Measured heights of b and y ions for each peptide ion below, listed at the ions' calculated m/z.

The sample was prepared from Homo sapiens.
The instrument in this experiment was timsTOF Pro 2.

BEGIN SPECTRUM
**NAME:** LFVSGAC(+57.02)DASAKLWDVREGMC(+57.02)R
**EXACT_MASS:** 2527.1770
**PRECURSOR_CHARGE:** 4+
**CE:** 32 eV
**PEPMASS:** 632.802
- 261.160 (19.68) <b2>,
- 360.228 (11.47) <b3>,
- 447.260 (81.15) <b4>,
- 454.215 (100.00) <y7^2>,
- 511.729 (9.01) <y8^2>,
- 652.254 (17.21) <y5>,
- 661.311 (50.00) <y10^2>,
- 725.358 (34.42) <y11^2>,
- 804.393 (28.69) <y13^2>,
- 839.911 (18.85) <y14^2>,
- 897.425 (19.68) <y15^2>,
- 907.424 (28.69) <y7>,
- 977.440 (22.13) <y16^2>,
- 1012.959 (36.06) <y17^2>,
- 1041.469 (9.01) <y18^2>,
- 1084.985 (34.42) <y19^2>,
- 1320.662 (29.52) <b13>
END SPECTRUM

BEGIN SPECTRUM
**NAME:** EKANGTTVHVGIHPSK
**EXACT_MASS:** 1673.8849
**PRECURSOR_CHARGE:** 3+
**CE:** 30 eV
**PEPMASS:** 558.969
- 329.182 (18.64) <b3>,
- 331.198 (76.27) <y3>,
- 468.257 (86.43) <y4>,
- 469.738 (76.27) <b9^2>,
- 547.783 (100.00) <b11^2>,
- 616.841 (59.33) <y12^2>,
- 638.362 (64.40) <y6>,
- 737.430 (45.75) <y7>,
- 773.428 (42.38) <y15^2>
END SPECTRUM

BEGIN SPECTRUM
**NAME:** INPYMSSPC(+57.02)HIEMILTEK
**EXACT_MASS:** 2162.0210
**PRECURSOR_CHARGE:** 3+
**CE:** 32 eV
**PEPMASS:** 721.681
- 228.134 (58.84) <b2>,
- 276.155 (17.65) <y2>,
- 377.203 (67.63) <y3>,
- 488.250 (14.71) <b4>,
- 490.287 (50.00) <y4>,
- 557.302 (63.23) <y9^2>,
- 603.371 (35.30) <y5>,
- 685.844 (54.39) <y11^2>,
- 729.360 (55.86) <y12^2>,
- 734.412 (19.12) <y6>,
- 772.876 (72.07) <y13^2>,
- 838.396 (45.58) <y14^2>,
- 863.454 (30.88) <y7>,
- 919.928 (80.86) <y15^2>,
- 968.454 (95.61) <y16^2>,
- 976.538 (100.00) <y8>,
- 1025.476 (50.00) <y17^2>,
- 1300.581 (60.30) <b11>,
- 1370.681 (35.30) <y11>
END SPECTRUM

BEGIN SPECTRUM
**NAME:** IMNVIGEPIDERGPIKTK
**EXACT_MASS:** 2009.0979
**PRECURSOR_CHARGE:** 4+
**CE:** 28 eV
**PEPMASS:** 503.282
- 359.175 (55.71) <b3>,
- 376.255 (65.72) <y3>,
- 578.838 (61.43) <y10^2>,
- 627.364 (100.00) <y11^2>,
- 684.353 (15.71) <b12^2>,
- 691.886 (71.44) <y12^2>,
- 720.396 (32.86) <y13^2>,
- 1043.584 (20.00) <y9>
END SPECTRUM

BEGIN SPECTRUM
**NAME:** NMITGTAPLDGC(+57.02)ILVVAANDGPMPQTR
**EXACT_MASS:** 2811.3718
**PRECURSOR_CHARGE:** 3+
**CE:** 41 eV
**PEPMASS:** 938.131
- 246.091 (55.42) <b2>,
- 276.167 (25.00) <y2>,
- 359.175 (94.58) <b3>,
- 365.189 (100.00) <y6^2>,
- 393.700 (39.14) <y7^2>,
- 404.225 (10.87) <y3>,
- 460.222 (85.89) <b4>,
- 501.278 (72.80) <y4>,
- 508.235 (11.96) <y9^2>,
- 517.244 (45.65) <b5>,
- 543.753 (26.10) <y10^2>,
- 618.292 (51.07) <b6>,
- 628.806 (31.52) <y12^2>,
- 689.329 (10.87) <b7>,
- 729.371 (26.10) <y6>,
- 786.381 (76.07) <b8>,
- 786.393 (90.23) <y7>,
- 899.466 (28.27) <b9>,
- 901.420 (48.90) <y8>,
- 1015.463 (84.77) <y9>,
- 1062.532 (53.27) <y20^2>,
- 1086.500 (45.65) <y10>,
- 1098.051 (33.69) <y21^2>,
- 1157.537 (68.46) <y11>,
- 1177.086 (43.48) <y23^2>,
- 1227.609 (26.10) <y24^2>,
- 1231.545 (29.35) <b12>,
- 1256.605 (41.31) <y12>,
- 1344.629 (23.91) <b13>,
- 1355.674 (15.22) <y13>,
- 1468.758 (28.27) <y14>,
- 1556.781 (13.05) <b15>,
- 1655.849 (10.87) <b16>
END SPECTRUM

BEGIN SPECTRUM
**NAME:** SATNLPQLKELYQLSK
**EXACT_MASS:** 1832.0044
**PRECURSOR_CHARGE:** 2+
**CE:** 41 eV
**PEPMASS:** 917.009
- 347.229 (100.00) <y3>,
- 374.167 (29.74) <b4>,
- 475.287 (35.13) <y4>,
- 487.251 (90.53) <b5>,
- 638.351 (33.79) <y5>,
- 953.541 (43.24) <b9>,
- 1008.572 (14.87) <y8>,
- 1121.656 (56.74) <y9>,
- 1195.668 (62.16) <b11>,
- 1346.768 (71.63) <y11>,
- 1573.895 (31.08) <y13>
END SPECTRUM

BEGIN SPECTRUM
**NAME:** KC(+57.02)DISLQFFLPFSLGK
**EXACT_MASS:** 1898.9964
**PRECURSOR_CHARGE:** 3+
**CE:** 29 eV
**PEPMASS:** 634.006
- 317.218 (56.05) <y3>,
- 324.689 (47.24) <y6^2>,
- 381.231 (78.03) <y7^2>,
- 404.250 (100.00) <y4>,
- 423.213 (59.33) <b7^2>,
- 496.747 (23.07) <b8^2>,
- 517.244 (10.99) <b4>,
- 592.329 (27.47) <y10^2>,
- 604.276 (81.30) <b5>,
- 648.372 (71.44) <y6>,
- 717.360 (82.42) <b6>,
- 761.456 (74.71) <y7>,
- 845.419 (28.56) <b7>,
- 908.524 (14.28) <y8>,
- 992.487 (36.25) <b8>,
- 1055.592 (37.35) <y9>,
- 1139.555 (29.66) <b9>
END SPECTRUM

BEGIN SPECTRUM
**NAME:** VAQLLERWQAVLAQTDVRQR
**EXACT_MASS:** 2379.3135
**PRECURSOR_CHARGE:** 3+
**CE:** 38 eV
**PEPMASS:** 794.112
- 279.677 (22.94) <y4^2>,
- 299.171 (59.62) <b3>,
- 387.714 (100.00) <y6^2>,
- 412.255 (61.47) <b4>,
- 487.262 (55.96) <y8^2>,
- 525.340 (32.10) <b5>,
- 543.804 (47.71) <y9^2>,
- 558.347 (44.95) <y4>,
- 562.814 (42.21) <b9^2>,
- 598.333 (94.48) <b10^2>,
- 628.857 (10.09) <y11^2>,
- 647.867 (13.76) <b11^2>,
- 774.422 (44.04) <y6>,
- 785.926 (37.62) <y13^2>,
- 810.483 (23.85) <b7>,
- 902.480 (9.17) <y7>,
- 1039.579 (20.18) <b18^2>,
- 1086.601 (41.28) <y9>,
- 1124.621 (39.45) <b9>,
- 1195.658 (33.94) <b10>,
- 1294.727 (23.85) <b11>,
- 1384.766 (20.18) <y12>
END SPECTRUM

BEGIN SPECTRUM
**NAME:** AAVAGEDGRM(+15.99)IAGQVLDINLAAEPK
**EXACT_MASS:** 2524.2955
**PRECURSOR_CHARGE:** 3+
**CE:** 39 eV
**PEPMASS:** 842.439
- 242.150 (28.74) <b3>,
- 244.166 (58.64) <y2>,
- 313.187 (40.23) <b4>,
- 370.208 (16.09) <b5>,
- 373.208 (64.36) <y3>,
- 444.245 (42.53) <y4>,
- 487.722 (45.97) <b10^2>,
- 499.251 (66.65) <b6>,
- 515.282 (26.44) <y5>,
- 542.306 (50.59) <y10^2>,
- 544.264 (71.24) <b11^2>,
- 579.782 (36.79) <b12^2>,
- 608.293 (50.59) <b13^2>,
- 614.278 (24.13) <b7>,
- 628.366 (26.44) <y6>,
- 672.322 (56.30) <b14^2>,
- 721.856 (28.74) <b15^2>,
- 742.409 (22.99) <y7>,
- 778.398 (64.36) <b16^2>,
- 855.493 (47.12) <y8>,
- 956.520 (59.77) <y18^2>,
- 970.520 (55.18) <y9>,
- 974.436 (12.65) <b10>,
- 1006.018 (73.58) <b20^2>,
- 1078.554 (41.38) <y20^2>,
- 1083.604 (13.79) <y10>,
- 1087.520 (18.40) <b11>,
- 1107.065 (100.00) <y21^2>,
- 1142.584 (89.65) <y22^2>,
- 1158.557 (43.68) <b12>,
- 1182.673 (67.82) <y11>,
- 1192.118 (12.65) <y23^2>,
- 1215.579 (39.09) <b13>,
- 1310.731 (27.59) <y12>,
- 1343.637 (26.44) <b14>,
- 1367.753 (28.74) <y13>,
- 1442.706 (70.12) <b15>
END SPECTRUM